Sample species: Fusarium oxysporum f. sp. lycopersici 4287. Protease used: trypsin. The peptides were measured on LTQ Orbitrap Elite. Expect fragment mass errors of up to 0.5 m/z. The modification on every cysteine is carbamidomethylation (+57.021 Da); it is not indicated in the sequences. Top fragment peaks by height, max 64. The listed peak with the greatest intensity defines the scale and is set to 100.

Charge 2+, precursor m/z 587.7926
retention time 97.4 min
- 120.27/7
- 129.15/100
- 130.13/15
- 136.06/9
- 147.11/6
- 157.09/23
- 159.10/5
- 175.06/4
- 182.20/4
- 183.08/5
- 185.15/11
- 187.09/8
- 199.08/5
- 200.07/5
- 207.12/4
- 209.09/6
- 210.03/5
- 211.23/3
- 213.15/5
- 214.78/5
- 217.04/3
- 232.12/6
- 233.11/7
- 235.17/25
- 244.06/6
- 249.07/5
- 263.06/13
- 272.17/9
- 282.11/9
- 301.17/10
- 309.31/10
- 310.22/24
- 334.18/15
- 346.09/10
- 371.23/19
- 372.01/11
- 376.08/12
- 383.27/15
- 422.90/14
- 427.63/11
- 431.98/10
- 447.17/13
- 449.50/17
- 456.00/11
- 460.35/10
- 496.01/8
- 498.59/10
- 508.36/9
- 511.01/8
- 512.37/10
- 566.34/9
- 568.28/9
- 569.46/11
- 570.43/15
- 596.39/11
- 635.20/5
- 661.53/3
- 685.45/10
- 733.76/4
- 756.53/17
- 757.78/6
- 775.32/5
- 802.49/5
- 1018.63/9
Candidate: GVDFADFLYK (very high, 99%)
Modifications: none
Monoisotopic mass: 1173.5706 Da
Precursor mass error: +0.0 ppm
Share of listed intensity explained: 34%
Bonds covered: 7 of 9
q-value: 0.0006
Organism: Fusarium oxysporum
Observed mass: 1173.571 Da
Peak labels: a2+ at 129.15 | y2+ at 310.22 | b2+ at 157.09 | y6+ at 756.53 | y4+ at 570.43 | y5+ at 685.45 | b3+ at 272.17 | immonium Y at 136.06 | y8+ at 1018.63 | immonium F at 120.27 | y1+ at 147.11 | a3+ at 244.06